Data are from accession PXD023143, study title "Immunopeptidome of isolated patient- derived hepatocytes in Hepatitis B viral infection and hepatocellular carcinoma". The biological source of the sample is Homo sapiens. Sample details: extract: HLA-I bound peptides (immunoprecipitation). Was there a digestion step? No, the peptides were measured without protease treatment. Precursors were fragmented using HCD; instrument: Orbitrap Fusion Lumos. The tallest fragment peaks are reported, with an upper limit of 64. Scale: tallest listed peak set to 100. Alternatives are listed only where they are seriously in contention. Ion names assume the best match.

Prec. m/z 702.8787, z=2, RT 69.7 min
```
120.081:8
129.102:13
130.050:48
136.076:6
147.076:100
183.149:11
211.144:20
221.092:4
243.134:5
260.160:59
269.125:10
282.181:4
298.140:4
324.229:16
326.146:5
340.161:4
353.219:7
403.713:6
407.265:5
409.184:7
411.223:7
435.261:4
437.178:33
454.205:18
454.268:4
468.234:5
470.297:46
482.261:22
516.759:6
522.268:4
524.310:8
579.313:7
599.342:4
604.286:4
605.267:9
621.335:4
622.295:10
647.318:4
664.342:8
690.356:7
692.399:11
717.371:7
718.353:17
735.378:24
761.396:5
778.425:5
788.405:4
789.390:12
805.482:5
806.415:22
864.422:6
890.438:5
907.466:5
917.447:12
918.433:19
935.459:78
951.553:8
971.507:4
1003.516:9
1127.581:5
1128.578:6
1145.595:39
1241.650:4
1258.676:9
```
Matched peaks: 130.050 -> y1-NH3, 147.076 -> y1, 183.149 -> int PL-CO, 211.144 -> int PL, 243.134 -> y2-NH3, 260.160 -> y2, 269.125 -> int PGN, 282.181 -> int PAL, 298.140 -> int AEP, 324.229 -> int PLI, 326.146 -> int GPGN, 340.161 -> b5, 353.219 -> int PALA, 411.223 -> int LAEP, 437.178 -> b6-NH3, 454.205 -> b6, 470.297 -> y4, 482.261 -> int PALAE, 579.313 -> int PALAEP, 599.342 -> y5, 604.286 -> b8-H2O, 605.267 -> b8-NH3, 622.295 -> b8, 717.371 -> b9-H2O, 718.353 -> b9-NH3, 735.378 -> b9, 778.425 -> a10, 788.405 -> b10-H2O, 789.390 -> b10-NH3, 806.415 -> b10, 907.466 -> a11, 917.447 -> b11-H2O, 918.433 -> b11-NH3, 935.459 -> b11, 951.553 -> y9, 1127.581 -> b13-H2O, 1128.578 -> b13-NH3, 1145.595 -> b13, 1241.650 -> b14-NH3, 1258.676 -> b14
Possible peptides:
  AGGPGNPALAEPLIQ, 0.99
Error: +1.4 ppm
Intensity explained: 83%
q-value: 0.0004
Protein: Carbamoyl-phosphate synthase [ammonia], mitochondrial (CPS1, P31327)
Location: 262-276
Measured neutral mass: 1403.743 Da
Residues the ladder does not order: A1-G5, P7-A8, P12-L13